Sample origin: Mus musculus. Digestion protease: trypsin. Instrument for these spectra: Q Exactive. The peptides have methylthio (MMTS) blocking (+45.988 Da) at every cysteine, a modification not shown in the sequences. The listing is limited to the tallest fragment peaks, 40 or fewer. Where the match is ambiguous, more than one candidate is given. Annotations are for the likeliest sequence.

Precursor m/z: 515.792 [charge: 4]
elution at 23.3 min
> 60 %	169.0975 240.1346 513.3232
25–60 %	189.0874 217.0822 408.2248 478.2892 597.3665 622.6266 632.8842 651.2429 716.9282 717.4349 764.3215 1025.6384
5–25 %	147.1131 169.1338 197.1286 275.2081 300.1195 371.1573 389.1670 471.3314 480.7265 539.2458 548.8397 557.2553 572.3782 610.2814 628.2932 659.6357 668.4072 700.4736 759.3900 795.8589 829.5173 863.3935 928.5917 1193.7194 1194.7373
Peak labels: 169.0975 = internal AP | 240.1346 = internal APA | 513.3232 = y9++ | 597.3665 = y11++ | 1025.6384 = y9+ | 408.2248 = internal PAAPA | 717.4349 = y14++ iso1 | 478.2892 = y14+++ | 217.0822 = b2+ | 632.8842 = y12++ | 716.9282 = y14++ | 189.0874 = a2+ | 371.1573 = b4-H2O+ | 471.3314 = y4+ | 628.2932 = b7+ | 1193.7194 = y11+ | 829.5173 = y7+ | 300.1195 = b3-H2O+ | 169.1338 = internal PV-CO | 147.1131 = y1+ | 610.2814 = b7-H2O+ | 539.2458 = b6-H2O+ | 557.2553 = b6+ | 197.1286 = internal PV | 275.2081 = y2+ | 572.3782 = y5+ | 389.1670 = b4+ | 548.8397 = y10++ | 668.4072 = y13++ | 928.5917 = y8+ | 700.4736 = y6+
Hits:
#1 SETAPAAPAAPAPVEKTPVKK, 99%
Molecular formula: C92H154N24O29
Share of listed intensity explained: 82%
Backbone bonds with an ion: 16 of 20
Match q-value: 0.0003
Taxon: Mus musculus
Order taken from the database: S1-E2, T3-A4, P5-A6, P18-V19